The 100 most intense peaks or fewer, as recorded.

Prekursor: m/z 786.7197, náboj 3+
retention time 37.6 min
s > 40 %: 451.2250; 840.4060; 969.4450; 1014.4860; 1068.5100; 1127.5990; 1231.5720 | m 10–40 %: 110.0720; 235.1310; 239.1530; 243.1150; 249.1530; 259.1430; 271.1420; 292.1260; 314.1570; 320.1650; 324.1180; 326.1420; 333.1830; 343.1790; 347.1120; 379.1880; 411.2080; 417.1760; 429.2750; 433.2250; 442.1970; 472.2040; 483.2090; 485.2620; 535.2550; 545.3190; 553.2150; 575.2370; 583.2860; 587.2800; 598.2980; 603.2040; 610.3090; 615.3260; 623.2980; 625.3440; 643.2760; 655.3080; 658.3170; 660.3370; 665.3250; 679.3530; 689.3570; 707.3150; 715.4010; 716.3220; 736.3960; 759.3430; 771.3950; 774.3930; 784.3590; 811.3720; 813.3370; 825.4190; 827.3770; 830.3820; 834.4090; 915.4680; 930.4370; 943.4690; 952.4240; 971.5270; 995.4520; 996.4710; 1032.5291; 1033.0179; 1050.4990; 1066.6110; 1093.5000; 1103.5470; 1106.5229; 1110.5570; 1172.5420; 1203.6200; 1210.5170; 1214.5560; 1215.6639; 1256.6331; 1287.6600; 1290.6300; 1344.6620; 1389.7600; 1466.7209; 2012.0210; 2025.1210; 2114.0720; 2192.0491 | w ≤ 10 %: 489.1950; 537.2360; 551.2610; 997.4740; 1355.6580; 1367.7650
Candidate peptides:
1. AGSQKDENLALYVENQFREF (firm, 99%)
Elemental formula: C104H156N28O35; Precursor error: +3.6 ppm; Cleavages seen: 12 of 19; From protein: Transferrin receptor protein 1 (TFRC, P02786); Protein positions: 157-176; Observed mass: 2357.137 Da; Residues whose order the peaks leave open: A1-D6, N15-Q16, E19-F20
Ions assigned: 326.14 (b4-H2O+), 433.23 (y3-H2O+), 451.23 (y3+), 472.20 (internal DENL), 587.28 (b6+), 598.30 (y4+), 716.32 (b7+), 813.34 (b8-NH3+), 830.38 (b8+), 840.41 (y6+), 915.47 (a9+), 943.47 (b9+), 952.42 (y7-NH3+), 969.45 (y7+), 996.47 (b10-H2O+), 997.47 (b10-H2O+ isotope), 1014.49 (b10+), 1032.53 (b18++), 1033.02 (b18++ isotope), 1050.50 (y8-H2O+), 1068.51 (y8+), 1106.52 (y18-H2O++), 1110.56 (b11-NH3+), 1127.60 (b11+), 1214.56 (y9-NH3+), 1231.57 (y9+), 1290.63 (b12+), 1344.66 (y10+)

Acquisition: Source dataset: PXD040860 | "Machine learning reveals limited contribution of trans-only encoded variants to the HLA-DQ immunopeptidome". The sample was taken from Homo sapiens. Sample details: run type: fraction series; strain: IHW09013; material: HLA-homozygous B lymphoblastoid cells; medium: RPMI with 15% fetal bovine serum and sodium pyruvate; extract: HLA-DQ-bound peptides (SPVL3 antibody affinity eluate); fraction: RP-HPLC fraction 26. Digestion protocol: none (no protease). Data acquired on TripleTOF 5600.